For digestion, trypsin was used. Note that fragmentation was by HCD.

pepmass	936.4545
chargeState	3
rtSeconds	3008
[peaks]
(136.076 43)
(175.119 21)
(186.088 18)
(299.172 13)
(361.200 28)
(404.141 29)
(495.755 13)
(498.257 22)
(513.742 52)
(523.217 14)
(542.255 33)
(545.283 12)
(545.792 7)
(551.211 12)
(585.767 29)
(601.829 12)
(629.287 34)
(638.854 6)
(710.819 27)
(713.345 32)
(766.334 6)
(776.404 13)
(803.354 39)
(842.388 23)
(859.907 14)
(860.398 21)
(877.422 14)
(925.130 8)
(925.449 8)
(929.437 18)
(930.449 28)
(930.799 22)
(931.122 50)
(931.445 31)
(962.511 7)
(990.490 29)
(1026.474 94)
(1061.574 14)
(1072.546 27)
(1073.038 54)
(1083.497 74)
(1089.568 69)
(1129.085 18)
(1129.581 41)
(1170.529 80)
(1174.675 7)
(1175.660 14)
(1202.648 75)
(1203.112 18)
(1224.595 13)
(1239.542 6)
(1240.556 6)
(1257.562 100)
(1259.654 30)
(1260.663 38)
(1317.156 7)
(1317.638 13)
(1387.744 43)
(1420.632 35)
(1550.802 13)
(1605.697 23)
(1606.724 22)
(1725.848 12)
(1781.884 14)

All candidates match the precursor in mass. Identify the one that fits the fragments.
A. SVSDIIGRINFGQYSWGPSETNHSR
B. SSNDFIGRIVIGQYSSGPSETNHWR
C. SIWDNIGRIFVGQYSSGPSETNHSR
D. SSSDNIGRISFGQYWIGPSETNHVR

SSNDFIGRIVIGQYSSGPSETNHWR, listed as B.

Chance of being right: 0.99
What each peak is: Imm-Y (136.076); y1+ (175.119); internal GQ (186.088); internal IGQ (299.172); y2+ (361.200); b4+ (404.141); b9++ (495.755); y3+ (498.257); y8++ (513.742); a5+ (523.217); y9++ (542.255); b10++ (545.283); b5+ (551.211); y10++ (585.767); b11++ (601.829); y11++ (629.287); y12++ (710.819); y5+ (713.345); y13-NH3++ (766.334); y14++ (803.354); y6+ (842.388); y15++ (859.907); b8-NH3+ (860.398); b8+ (877.422); y7+ (929.437); prec-H2O+++ (930.449); b18-NH3++ (931.445); a9+ (962.511); b9+ (990.490); y8+ (1026.474); a10+ (1061.574); y19++ (1072.546); y19++ iso1 (1073.038); y9+ (1083.497); b10+ (1089.568); y20++ (1129.085); y20++ iso1 (1129.581); y10+ (1170.529); b11+ (1202.648); y11-H2O+ (1239.542); y11-NH3+ (1240.556); y11+ (1257.562); b12+ (1259.654); b12+ iso1 (1260.663); y23++ (1317.156); b13+ (1387.744); y12+ (1420.632); b14+ (1550.802); y14+ (1605.697); b17+ (1781.884)